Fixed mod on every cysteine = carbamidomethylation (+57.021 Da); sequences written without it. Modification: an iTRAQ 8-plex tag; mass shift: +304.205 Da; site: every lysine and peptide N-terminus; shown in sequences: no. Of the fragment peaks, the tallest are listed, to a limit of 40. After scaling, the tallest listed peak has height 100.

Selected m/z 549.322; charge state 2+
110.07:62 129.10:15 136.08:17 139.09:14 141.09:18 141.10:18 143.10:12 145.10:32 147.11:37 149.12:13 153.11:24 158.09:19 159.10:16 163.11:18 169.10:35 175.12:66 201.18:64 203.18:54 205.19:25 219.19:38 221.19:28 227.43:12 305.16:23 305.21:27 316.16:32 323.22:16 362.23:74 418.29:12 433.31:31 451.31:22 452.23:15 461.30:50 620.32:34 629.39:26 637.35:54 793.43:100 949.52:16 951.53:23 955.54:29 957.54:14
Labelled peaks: b1 362.23, y1 175.12, y5 637.35, b2 461.30, y5-NH3 620.32, int(PAF) 316.16, a2 433.31, intact tag 305.21, b4 629.39, y2-NH3 305.16, y1-NH3 158.09, y3-NH3 452.23
ID: GVPAFFR
Conf.: very likely, 95%
Alternatives: none in contention
Mods: only the fixed ones; Molecular formula: C46[13C]7H80N13[15N]O11; Theoretical neutral mass: 1096.6336 Da; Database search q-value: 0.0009; Neutral mass: 1096.629 Da

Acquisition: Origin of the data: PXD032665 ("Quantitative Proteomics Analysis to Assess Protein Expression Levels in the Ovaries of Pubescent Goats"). The sample material stems from Capra hircus. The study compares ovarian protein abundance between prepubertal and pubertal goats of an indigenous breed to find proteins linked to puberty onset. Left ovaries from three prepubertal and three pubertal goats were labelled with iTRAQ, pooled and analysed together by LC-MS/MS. Experimental condition: strain: Anhui white goat; material: ovary; itraq mix: prepubertal and pubertal ovaries. The digestion used trypsin. Data acquired on Q Exactive HF.